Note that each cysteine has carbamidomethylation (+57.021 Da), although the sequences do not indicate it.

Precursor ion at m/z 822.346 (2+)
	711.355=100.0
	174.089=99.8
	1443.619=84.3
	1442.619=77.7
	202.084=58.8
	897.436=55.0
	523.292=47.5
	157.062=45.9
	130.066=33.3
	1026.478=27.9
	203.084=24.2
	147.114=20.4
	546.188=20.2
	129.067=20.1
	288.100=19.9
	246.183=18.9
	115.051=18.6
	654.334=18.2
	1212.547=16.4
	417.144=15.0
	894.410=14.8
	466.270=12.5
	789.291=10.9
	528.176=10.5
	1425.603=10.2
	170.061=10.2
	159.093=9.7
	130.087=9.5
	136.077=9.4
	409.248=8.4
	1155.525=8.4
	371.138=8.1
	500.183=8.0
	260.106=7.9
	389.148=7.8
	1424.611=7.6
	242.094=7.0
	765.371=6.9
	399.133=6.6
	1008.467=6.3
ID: [+43.0058]-N[+0.9840]SWGEEWGMGGYVK
Confidence in the match: 98%
Next best: n/a
Modified residues: carbamylation on the N-terminus and deamidation on N1; Chemical formula: C73H98N18O24S; Calculated mass: 1642.6722 Da; Cleavages seen: 11 of 13; Taxon: Homo sapiens; Precursor neutral mass: 1642.677 Da
Ion assignments: y1 (147.11); y2 (246.18); y3 (409.25); y4 (466.27); y5 (523.29); y6 (654.33); y7 (711.36); y8 (897.44); y9 (1026.48); y10 (1155.53); y11 (1212.55); y1-NH3 (130.09); y9-H2O (1008.47); imm(Y) (136.08); imm(W) (159.09)

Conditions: Sample species: Homo sapiens. The enzyme used for digestion was trypsin. Fragmentation type: HCD.